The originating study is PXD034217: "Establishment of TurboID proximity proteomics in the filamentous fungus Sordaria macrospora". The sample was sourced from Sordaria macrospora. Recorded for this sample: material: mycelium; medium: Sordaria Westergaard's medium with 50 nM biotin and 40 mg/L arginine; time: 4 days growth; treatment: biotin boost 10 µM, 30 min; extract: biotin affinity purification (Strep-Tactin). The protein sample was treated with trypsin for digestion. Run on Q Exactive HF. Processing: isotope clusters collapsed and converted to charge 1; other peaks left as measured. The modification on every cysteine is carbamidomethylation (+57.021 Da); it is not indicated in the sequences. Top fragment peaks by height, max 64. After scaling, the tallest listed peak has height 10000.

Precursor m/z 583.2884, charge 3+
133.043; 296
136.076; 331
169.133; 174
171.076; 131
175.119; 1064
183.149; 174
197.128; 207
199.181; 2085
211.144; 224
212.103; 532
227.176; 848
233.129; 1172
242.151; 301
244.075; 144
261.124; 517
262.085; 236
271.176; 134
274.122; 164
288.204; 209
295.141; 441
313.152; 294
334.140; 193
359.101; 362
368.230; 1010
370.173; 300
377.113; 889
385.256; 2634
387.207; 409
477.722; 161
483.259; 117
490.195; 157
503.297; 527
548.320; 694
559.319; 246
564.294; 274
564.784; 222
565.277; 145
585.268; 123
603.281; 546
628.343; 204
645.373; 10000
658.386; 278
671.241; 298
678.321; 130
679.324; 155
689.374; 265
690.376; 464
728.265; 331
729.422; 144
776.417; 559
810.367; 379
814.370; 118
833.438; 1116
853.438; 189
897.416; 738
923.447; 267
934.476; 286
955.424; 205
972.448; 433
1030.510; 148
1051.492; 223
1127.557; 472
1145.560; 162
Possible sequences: {"IICTDPNTGMPYPLR": "99%"}
PTMs: only the fixed ones | Chemical formula: C76H122N20O23S2 | Precursor mass error: +0.0 ppm | Backbone bonds with an ion: 11 of 14 | Species: Sordaria macrospora | Measured neutral mass: 1746.843 Da
Explained peaks: 175.119 y1, 288.204 y2, 385.256 y3, 548.320 y4, 645.373 y5, 776.417 y6, 833.438 y7, 934.476 y8, 227.176 b2, 387.207 b3, 603.281 b5, 972.448 b9, 271.176 y2-NH3, 368.230 y3-NH3, 628.343 y5-NH3, 1030.510 y9-H2O, 564.784 y10-NH3++, 585.268 b5-H2O, 897.416 b8-H2O, 955.424 b9-NH3, 199.181 a2, 183.149 int PL-CO, 211.144 int PL, 212.103 int PN, 233.129 int PY-CO, 244.075 int CT-H2O, 261.124 int PY, 262.085 int CT, 274.122 int IC, 295.141 int PNT-H2O, 313.152 int PNT, 359.101 int CTD-H2O, 370.173 int PNTG, 377.113 int CTD, 490.195 int ICTD, 133.043 imm. C(cam), 136.076 imm. Y